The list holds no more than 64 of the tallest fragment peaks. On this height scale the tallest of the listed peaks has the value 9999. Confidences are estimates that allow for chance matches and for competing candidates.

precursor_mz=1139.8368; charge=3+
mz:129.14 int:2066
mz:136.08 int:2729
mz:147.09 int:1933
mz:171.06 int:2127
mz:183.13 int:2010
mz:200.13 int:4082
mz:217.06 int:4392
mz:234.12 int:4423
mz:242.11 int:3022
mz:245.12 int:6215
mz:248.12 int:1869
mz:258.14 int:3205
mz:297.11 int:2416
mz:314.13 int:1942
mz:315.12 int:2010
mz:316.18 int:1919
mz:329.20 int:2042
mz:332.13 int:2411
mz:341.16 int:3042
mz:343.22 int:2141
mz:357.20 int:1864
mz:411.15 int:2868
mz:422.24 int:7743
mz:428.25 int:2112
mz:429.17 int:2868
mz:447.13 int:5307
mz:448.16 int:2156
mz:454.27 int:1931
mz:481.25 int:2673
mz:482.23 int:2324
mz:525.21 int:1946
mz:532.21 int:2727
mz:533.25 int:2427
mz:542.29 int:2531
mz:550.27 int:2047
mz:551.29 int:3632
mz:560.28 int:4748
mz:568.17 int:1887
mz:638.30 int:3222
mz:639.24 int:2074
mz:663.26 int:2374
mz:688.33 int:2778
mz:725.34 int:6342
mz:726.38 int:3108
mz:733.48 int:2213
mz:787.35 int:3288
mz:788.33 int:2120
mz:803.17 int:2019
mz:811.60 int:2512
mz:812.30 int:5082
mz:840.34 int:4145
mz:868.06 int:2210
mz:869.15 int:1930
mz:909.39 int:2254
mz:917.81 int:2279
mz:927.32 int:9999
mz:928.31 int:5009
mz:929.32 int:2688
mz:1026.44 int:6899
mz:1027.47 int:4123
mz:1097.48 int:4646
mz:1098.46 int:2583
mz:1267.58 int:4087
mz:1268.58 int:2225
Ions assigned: [(147.09, "y1"), (234.12, "y2"), (183.13, "y3^2"), (422.24, "y4"), (551.29, "y5"), (638.30, "y6"), (725.34, "y7"), (840.34, "y8"), (927.32, "y9"), (1026.44, "y10"), (1097.48, "y11"), (1267.58, "y13"), (245.12, "b2"), (332.13, "b3"), (447.13, "b4"), (560.28, "b5"), (688.33, "b6"), (787.35, "b7"), (129.14, "y1-H2O"), (909.39, "y9-H2O"), (314.13, "b3-H2O"), (429.17, "b4-H2O"), (542.29, "b5-H2O"), (217.06, "a2"), (532.21, "a5"), (448.16, "b4 iso1"), (726.38, "y7 iso1"), (788.33, "b7 iso1"), (928.31, "y9 iso1"), (1027.47, "y10 iso1"), (1098.46, "y11 iso1"), (1268.58, "y13 iso1")]
Ranking:
* DESDLQVS[+79.9663]PQDGTLSAVAQEGLAVSDSSEGMSK (confidence 0.55)
* DESDLQVSPQDGTLS[+79.9663]AVAQEGLAVSDSSEGMSK (confidence 0.30)
* DESDLQVSPQDGT[+79.9663]LSAVAQEGLAVSDSSEGMSK (confidence 0.10)
Protein's organism: Mus musculus

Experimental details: The sample originates from Mus musculus. The mass spectrometer was Orbitrap Fusion Lumos. The fragment scans are low resolution (about ±0.5 m/z).